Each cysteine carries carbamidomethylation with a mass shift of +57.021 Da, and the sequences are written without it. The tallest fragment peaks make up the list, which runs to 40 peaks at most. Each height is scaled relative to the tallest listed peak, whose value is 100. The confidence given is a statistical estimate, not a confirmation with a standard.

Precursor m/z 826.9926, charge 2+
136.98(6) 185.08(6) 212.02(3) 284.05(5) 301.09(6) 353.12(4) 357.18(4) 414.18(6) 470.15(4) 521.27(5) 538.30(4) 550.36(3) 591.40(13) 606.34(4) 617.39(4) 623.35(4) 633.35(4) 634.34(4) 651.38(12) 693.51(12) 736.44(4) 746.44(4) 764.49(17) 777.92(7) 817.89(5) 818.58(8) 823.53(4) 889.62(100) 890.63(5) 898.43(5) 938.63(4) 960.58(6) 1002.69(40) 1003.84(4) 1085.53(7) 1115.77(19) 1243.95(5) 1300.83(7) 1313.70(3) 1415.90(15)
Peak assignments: y1 at 185.08, b3 at 353.12, b5-NH3 at 521.27, b5 at 538.30, a6 at 623.35, b6-H2O at 633.35, b6 at 651.38, y6 at 693.51, a7 at 736.44, b7-H2O at 746.44, b7 at 764.49, y8 at 889.62, y8 iso1 at 890.63, b9 at 960.58, y9 at 1002.69, y9 iso1 at 1003.84, y10 at 1115.77, y11 at 1243.95, y12 at 1300.83, y13 at 1415.90
Putative peptide: TK[+8.0142]DGQILPVPNVVVR[+10.0083]
Chance of being right: 99%
Mods: a heavy SILAC label on K2 and a heavy SILAC label on R15
Chemical formula: C61[13C]12H127N15[15N]6O21
Precursor error: -2.0 ppm
Bonds covered: 8 of 14
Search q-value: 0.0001
Protein: Protein RCC2 (RCC2, Q9P258)
Location: 319-333
Organism: Homo sapiens
Stretches of unproven order: T1-K2, P8-V9, P10-V14

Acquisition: The specimen is from Homo sapiens. Experimental condition: strain: HEK293 Flp-In T-REx; material: whole cell lysate; medium: SILAC DMEM high glucose with 10% dialyzed FBS; time: 72 h after siRNA transfection; silac mix: TRABD siRNA versus non-targeting siRNA. Enzymatic digestion was performed using trypsin. The mass spectrometer used was Orbitrap Ascend, with HCD as the fragmentation method. Fragment tolerance: 0.5 m/z.